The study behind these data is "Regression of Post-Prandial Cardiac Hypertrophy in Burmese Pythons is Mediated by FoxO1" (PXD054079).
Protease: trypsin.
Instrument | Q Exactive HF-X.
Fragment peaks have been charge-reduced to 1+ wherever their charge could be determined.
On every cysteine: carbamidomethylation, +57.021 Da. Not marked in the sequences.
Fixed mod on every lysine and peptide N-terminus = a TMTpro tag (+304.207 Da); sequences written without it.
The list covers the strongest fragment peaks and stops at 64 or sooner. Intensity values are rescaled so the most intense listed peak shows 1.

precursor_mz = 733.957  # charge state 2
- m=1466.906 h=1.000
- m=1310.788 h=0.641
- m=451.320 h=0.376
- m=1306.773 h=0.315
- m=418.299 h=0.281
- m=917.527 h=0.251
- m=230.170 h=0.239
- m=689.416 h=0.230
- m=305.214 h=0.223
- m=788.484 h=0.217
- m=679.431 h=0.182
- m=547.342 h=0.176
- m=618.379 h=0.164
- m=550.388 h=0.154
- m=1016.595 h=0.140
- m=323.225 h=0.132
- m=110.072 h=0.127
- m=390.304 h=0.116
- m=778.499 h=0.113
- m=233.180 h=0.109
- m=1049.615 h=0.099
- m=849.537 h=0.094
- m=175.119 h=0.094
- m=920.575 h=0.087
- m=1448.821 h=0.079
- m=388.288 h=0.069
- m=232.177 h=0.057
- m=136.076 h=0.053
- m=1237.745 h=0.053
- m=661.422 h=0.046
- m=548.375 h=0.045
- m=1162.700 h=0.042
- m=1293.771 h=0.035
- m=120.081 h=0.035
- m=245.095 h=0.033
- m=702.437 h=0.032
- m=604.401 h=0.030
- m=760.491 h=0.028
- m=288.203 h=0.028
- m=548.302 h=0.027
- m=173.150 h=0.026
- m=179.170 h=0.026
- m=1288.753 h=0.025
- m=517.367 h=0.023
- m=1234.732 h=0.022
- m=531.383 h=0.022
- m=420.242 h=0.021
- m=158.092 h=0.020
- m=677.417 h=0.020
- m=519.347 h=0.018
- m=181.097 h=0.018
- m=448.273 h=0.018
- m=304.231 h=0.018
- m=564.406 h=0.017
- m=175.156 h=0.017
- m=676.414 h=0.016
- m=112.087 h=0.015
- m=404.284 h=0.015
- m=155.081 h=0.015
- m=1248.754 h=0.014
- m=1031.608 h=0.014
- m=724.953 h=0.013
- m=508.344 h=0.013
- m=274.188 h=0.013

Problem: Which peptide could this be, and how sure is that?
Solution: LEAAVEVK, confident

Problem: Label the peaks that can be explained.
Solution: 1466.906 is prec | 451.320 is y1 | 418.299 is b1 | 917.527 is b6 | 689.416 is b4 | 305.214 is whole tag | 788.484 is b5 | 679.431 is y3 | 547.342 is b2 | 618.379 is b3 | 550.388 is y2 | 1016.595 is b7 | 390.304 is a1 | 778.499 is y4 | 1049.615 is y7 | 849.537 is y5 | 920.575 is y6 | 661.422 is y3-H2O | 760.491 is y4-H2O | 519.347 is a2 | 1031.608 is y7-H2O | 724.953 is prec-H2O^2

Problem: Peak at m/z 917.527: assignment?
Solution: The m/z 917.527 peak is b6, meaning the first 6 residues (LEAAVE), charge 1+.

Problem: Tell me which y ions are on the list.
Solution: y1, y2, y3, y4, y5, y6 and y7.

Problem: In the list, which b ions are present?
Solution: b1, b2, b3, b4, b5, b6 and b7.

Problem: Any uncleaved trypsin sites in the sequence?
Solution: None.